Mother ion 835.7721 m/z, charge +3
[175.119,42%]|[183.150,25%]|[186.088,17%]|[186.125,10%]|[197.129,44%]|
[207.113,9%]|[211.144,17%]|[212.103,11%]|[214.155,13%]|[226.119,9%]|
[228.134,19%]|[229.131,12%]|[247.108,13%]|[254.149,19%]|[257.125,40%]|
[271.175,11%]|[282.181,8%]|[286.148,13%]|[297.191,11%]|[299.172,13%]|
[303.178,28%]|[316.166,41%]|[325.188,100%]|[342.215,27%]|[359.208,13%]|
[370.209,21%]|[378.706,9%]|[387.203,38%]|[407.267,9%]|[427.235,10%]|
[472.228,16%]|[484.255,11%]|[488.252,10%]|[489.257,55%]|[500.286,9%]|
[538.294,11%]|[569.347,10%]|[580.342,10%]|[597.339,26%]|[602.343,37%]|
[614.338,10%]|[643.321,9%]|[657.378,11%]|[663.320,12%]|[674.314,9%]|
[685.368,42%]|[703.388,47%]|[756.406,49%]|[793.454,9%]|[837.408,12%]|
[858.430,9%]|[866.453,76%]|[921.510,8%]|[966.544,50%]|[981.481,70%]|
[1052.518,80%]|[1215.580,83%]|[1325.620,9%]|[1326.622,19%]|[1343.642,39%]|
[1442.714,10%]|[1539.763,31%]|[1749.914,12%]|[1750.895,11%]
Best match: LGGAAPAFAPLPVQYADYTLWQR
Confidence: 0.99
Mods: none | Chemical formula: C119H173N29O31 | Calculated monoisotopic mass: 2504.2852 Da | Observed mass: 2504.294 Da
Fragment ions: [(175.119, "y1"), (303.178, "y2"), (489.257, "y3"), (602.343, "y4"), (703.388, "y5"), (866.453, "y6"), (981.481, "y7"), (1052.518, "y8"), (1215.580, "y9"), (1343.642, "y10"), (1442.714, "y11"), (1539.763, "y12"), (1749.914, "y14"), (228.134, "b3"), (299.172, "b4"), (370.209, "b5"), (538.294, "b7"), (685.368, "b8"), (756.406, "b9"), (966.544, "b11"), (286.148, "y2-NH3"), (472.228, "y3-NH3"), (1325.620, "y10-H2O"), (1326.622, "y10-NH3"), (663.320, "y10-H2O 2+"), (271.175, "a4"), (342.215, "a5"), (183.150, "int. PL-CO"), (186.088, "int. GGA"), (197.129, "int. PV"), (211.144, "int. PL"), (257.125, "int. GGAA"), (282.181, "int. APL"), (316.166, "int. PAF"), (325.188, "int. PVQ"), (387.203, "int. APAF"), (407.267, "int. PLPV"), (484.255, "int. PAFAP"), (488.252, "int. PVQY"), (597.339, "int. PAFAPL"), (674.314, "int. PVQYAD")]

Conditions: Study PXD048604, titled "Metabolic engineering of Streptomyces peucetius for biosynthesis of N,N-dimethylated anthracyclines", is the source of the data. Material from Streptomyces peucetius subsp. caesius was analysed. Cleaved with trypsin. Note that the data were acquired on Q Exactive HF with HCD fragmentation.